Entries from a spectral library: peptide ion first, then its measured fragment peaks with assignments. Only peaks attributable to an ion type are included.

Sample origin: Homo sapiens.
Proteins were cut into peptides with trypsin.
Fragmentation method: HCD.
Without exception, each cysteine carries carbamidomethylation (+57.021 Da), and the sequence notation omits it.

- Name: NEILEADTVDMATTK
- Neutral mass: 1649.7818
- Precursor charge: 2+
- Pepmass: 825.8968
#mz	I(rel)	Annotation
129.103	7	y(1)-H2O
147.113	6	y(1)
216.097	37	a(2)
226.081	17	b(2)-H2O
243.135	5	int EI
244.092	100	b(2)
329.183	6	a(3)
349.209	6	y(3)
357.175	72	b(3)
551.280	7	y(5)
599.292	8	b(5)
666.306	11	y(6)
765.381	9	y(7)
866.425	8	y(8)
981.455	27	y(9)
1052.493	39	y(10)
1163.510	10	y(11)-H2O
1181.545	43	y(11)
1294.621	55	y(12)
1407.695	10	y(13)
Conf.: 0.99

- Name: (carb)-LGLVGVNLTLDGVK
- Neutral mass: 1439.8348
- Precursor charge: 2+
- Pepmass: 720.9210
#mz	I(rel)	Annotation
129.102	27	a(1)
130.086	10	y(1)-NH3
143.118	6	int GL-CO
147.112	19	y(1)
157.097	28	b(1)
171.113	13	int GL
185.165	8	int LV-CO
187.144	8	int LT-CO
197.128	6	int LT-H2O
200.140	4	int NL-CO
201.123	12	int LD-CO
213.160	6	int LV
214.118	96	b(2)
215.138	9	int LT
228.133	8	int NL
229.117	6	int LD
271.138	6	int GVN
286.139	7	int LDG
299.207	56	a(3)
303.202	19	y(3)
327.202	98	b(3)
418.230	11	y(4)
426.271	14	b(4)
483.293	14	b(5)
531.312	9	y(5)
632.361	18	y(6)
745.441	15	y(7)
859.487	36	y(8)
958.559	14	y(9)
998.558	7	y(10)-NH3
1015.576	100	y(10)
1114.647	49	y(11)
Conf.: 0.99